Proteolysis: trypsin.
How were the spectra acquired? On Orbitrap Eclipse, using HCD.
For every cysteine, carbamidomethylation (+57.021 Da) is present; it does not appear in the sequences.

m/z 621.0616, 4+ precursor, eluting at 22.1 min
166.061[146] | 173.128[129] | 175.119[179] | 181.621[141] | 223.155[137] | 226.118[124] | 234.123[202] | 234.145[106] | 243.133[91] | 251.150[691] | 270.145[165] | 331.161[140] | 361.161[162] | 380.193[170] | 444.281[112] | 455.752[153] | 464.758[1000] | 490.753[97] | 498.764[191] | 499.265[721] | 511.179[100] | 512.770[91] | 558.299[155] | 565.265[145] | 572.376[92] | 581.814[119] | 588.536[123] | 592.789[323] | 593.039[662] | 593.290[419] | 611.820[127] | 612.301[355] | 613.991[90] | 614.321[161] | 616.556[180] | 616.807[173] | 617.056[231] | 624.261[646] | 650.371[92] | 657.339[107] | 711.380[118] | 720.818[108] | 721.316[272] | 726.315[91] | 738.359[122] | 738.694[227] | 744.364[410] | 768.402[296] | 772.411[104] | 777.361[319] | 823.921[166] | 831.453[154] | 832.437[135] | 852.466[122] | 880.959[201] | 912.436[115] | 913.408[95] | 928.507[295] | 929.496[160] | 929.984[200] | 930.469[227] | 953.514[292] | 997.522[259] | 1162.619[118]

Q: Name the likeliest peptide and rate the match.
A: LHEDEPPQNMKPHPGSDKPLSK
Est. probability: 0.99
Runners-up: none found

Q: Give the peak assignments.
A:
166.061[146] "?" | 173.128[129] "?" | 175.119[179] "?" | 181.621[141] "?" | 223.155[137] "a2" | 226.118[124] "internal PQ" | 234.123[202] "?" | 234.145[106] "y2" | 243.133[91] "?" | 251.150[691] "b2" | 270.145[165] "?" | 331.161[140] "internal SDK" | 361.161[162] "b6 2+" | 380.193[170] "b3" | 444.281[112] "y4" | 455.752[153] "y9-H2O 2+" | 464.758[1000] "y9 2+" | 490.753[97] "?" | 498.764[191] "?" | 499.265[721] "?" | 511.179[100] "internal HEDE" | 512.770[91] "?" | 558.299[155] "?" | 565.265[145] "?" | 572.376[92] "y5" | 581.814[119] "y11 2+" | 588.536[123] "?" | 592.789[323] "y21 4+" | 593.039[662] "y21 4+ isotope" | 593.290[419] "y21 4+ 2nd isotope" | 611.820[127] "?" | 612.301[355] "?" | 613.991[90] "?" | 614.321[161] "?" | 616.556[180] "prec-H2O 4+" | 616.807[173] "prec-NH3 4+" | 617.056[231] "prec-NH3 4+ isotope" | 624.261[646] "b5" | 650.371[92] "?" | 657.339[107] "?" | 711.380[118] "y13 2+" | 720.818[108] "?" | 721.316[272] "b6" | 726.315[91] "?" | 738.359[122] "?" | 738.694[227] "?" | 744.364[410] "y20 3+" | 768.402[296] "y14 2+" | 772.411[104] "?" | 777.361[319] "b13 2+" | 823.921[166] "y15-NH3 2+" | 831.453[154] "y8" | 832.437[135] "y15 2+" | 852.466[122] "?" | 880.959[201] "y16 2+" | 912.436[115] "?" | 913.408[95] "?" | 928.507[295] "y9" | 929.496[160] "?" | 929.984[200] "?" | 930.469[227] "?" | 953.514[292] "?" | 997.522[259] "?" | 1162.619[118] "y11"